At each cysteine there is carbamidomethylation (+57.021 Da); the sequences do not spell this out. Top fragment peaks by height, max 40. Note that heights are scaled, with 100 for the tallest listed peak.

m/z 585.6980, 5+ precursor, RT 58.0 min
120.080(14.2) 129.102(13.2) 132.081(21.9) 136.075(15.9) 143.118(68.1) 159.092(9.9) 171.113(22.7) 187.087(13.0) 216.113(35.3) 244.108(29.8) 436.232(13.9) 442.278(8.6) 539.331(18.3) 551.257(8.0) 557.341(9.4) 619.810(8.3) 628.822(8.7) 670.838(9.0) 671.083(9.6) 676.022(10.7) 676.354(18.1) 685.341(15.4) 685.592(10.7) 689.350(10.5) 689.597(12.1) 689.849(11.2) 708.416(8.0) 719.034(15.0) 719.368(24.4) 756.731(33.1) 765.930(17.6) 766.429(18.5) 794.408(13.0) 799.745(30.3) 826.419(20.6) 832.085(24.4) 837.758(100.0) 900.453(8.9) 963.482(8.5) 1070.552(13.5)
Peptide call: AVGWNELEGRDAIFKQFHFKDFNR (fairly high)
Elemental formula: C135H194N38O36; Mass error: +0.6 ppm; Matched intensity: 62%; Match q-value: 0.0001; From protein: Pterin-4-alpha-carbinolamine dehydratase (PCBD1, P61457); Species: Homo sapiens; Precursor neutral mass: 2923.454 Da; Stretches of unproven order: A1-V2, G3-W4, G9-K15, Q16-F17, F19-K20, F22-R24
Fragment annotation: 120.080 -> F immonium, 143.118 -> a2, 159.092 -> W immonium, 171.113 -> b2, 216.113 -> int GW-CO, 244.108 -> int GW, 436.232 -> y3, 551.257 -> y4, 619.810 -> y9++, 676.022 -> y16+++, 676.354 -> y16+++ isotope, 719.034 -> y17+++, 719.368 -> y17+++ isotope, 756.731 -> y18+++, 799.745 -> y19+++, 826.419 -> y6, 837.758 -> y20+++, 963.482 -> y7

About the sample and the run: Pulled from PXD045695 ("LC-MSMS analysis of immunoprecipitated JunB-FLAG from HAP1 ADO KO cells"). The sample was sourced from Homo sapiens. Recorded for this sample: strain: HAP1; material: cells; genotype: ADO knockout, transfected with JUNB-FLAG plasmid; health: chronic myelogenous leukemia derived cell line; treatment: non-targeting control siRNA; dose: 25 nM siRNA; medium: IMDM; extract: JUNB-FLAG immunoprecipitation (Flag-Trap), Arg-C digest. The spectra come from Orbitrap Eclipse, and fragmentation was by HCD.